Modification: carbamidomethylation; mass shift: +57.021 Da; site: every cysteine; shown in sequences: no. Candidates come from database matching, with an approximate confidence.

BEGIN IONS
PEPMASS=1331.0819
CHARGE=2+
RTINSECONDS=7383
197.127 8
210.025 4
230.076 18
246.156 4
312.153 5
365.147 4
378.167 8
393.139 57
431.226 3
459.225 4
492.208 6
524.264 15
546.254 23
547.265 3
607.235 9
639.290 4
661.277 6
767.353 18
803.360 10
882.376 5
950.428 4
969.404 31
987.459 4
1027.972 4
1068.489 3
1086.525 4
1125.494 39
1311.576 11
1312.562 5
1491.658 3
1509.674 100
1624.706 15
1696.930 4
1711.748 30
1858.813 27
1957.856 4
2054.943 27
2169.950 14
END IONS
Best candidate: NDYVDPVFSDPTWGVSDQDMFAR
Certainty: 0.99
Modifications: none | Molecular formula: C118H165N29O40S | Calculated mass: 2660.1489 Da | Backbone bonds with an ion: 18 of 22 | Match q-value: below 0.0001 | Source protein: Sulfatase N-terminal domain-containing protein (PA1689, Q9I338) | Location: 436-458 | Protein's organism: Pseudomonas aeruginosa | Neutral mass: 2660.149 Da | Residues the ladder does not order: N1-D2, P11-T12, M20-F21, A22-R23
Peaks accounted for: [(197.127, "int PV"), (230.076, "b2"), (246.156, "y2"), (312.153, "int VDP"), (365.147, "a3"), (378.167, "int DYV"), (393.139, "b3"), (431.226, "int PVFS"), (459.225, "int DPVF"), (492.208, "b4"), (524.264, "y4"), (546.254, "int PVFSD"), (607.235, "b5"), (639.290, "y5"), (767.353, "y6"), (803.360, "b7"), (882.376, "y7"), (950.428, "b8"), (969.404, "y8"), (1027.972, "y18++"), (1068.489, "y9"), (1125.494, "y10"), (1311.576, "y11"), (1491.658, "y13-H2O"), (1509.674, "y13"), (1624.706, "y14"), (1711.748, "y15"), (1858.813, "y16"), (1957.856, "y17"), (2054.943, "y18"), (2169.950, "y19")]

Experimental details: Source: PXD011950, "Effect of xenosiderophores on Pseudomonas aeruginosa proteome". Sample origin: Pseudomonas aeruginosa PAO1. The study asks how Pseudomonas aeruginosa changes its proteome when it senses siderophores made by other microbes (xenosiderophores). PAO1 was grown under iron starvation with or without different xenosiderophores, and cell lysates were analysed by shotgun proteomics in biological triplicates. The sample: strain: PAO1; material: cell lysate; medium: iron-starvation medium. Enzymatic digestion was performed using trypsin. Note that the instrument was Q Exactive.